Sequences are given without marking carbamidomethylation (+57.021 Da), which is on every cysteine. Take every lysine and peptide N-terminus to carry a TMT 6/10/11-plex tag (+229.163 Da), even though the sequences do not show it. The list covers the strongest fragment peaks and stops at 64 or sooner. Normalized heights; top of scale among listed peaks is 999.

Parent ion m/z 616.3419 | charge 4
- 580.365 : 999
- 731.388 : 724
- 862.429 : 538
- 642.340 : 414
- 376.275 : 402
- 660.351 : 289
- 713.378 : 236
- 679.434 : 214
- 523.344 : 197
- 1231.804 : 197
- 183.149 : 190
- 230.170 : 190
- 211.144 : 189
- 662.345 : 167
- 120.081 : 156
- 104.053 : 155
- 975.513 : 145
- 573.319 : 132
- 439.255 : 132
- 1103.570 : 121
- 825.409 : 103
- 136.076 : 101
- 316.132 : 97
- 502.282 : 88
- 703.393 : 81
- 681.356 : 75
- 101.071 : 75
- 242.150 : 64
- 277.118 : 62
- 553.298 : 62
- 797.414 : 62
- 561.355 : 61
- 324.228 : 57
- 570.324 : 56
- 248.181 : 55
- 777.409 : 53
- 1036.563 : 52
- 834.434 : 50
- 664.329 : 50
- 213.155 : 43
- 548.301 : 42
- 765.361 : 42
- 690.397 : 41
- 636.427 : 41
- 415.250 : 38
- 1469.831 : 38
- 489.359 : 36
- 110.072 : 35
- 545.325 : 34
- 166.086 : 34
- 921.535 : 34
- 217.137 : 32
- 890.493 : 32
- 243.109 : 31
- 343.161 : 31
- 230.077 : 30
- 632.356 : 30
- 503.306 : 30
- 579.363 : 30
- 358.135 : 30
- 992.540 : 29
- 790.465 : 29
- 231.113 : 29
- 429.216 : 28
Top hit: AGGSASAMLQPLLDNQVGFK (prob. 0.99)
Theoretical neutral mass: 2461.3405 Da
Matched intensity: 80%
Bond coverage: 14 of 19
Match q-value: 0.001
From protein: Proteasome subunit beta type-1 (PSMB1, P20618)
Protein positions: 165-184
Taxon: Homo sapiens
Observed mass: 2461.338 Da
Stretches of unproven order: A1-G3, P11-L13, N15-Q16
Labelled peaks: immonium Q (101.071); immonium M (104.053); immonium F (120.081); int(PL-CO) (183.149); int(PL) (211.144); int(DN) (230.077); intact tag (230.170); int(LQ) (242.150); int(NQ) (243.109); int(PLL) (324.228); int(LDN) (343.161); int(DNQ) (358.135); y1 (376.275); b3 (415.250); int(PLLD) (439.255); b4 (502.282); y2 (523.344); a5 (545.325); int(PLLDN) (553.298); b5 (573.319); y3 (580.365); a6 (632.356); b6-H2O (642.340); b6 (660.351); y4 (679.434); int(PLLDNQ) (681.356); a7 (703.393); b7-H2O (713.378); b7 (731.388); y5-NH3 (790.465); a8 (834.434); b8 (862.429); y6 (921.535); b9 (975.513); y7 (1036.563); b10 (1103.570); y11-H2O (1469.831)

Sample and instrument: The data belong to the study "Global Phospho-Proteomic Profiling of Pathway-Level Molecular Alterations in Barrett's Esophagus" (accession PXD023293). Derived from Homo sapiens. The enzyme used for digestion was trypsin. MS used: Q Exactive HF-X. Charge deconvolution was applied to those fragments whose charge was readable.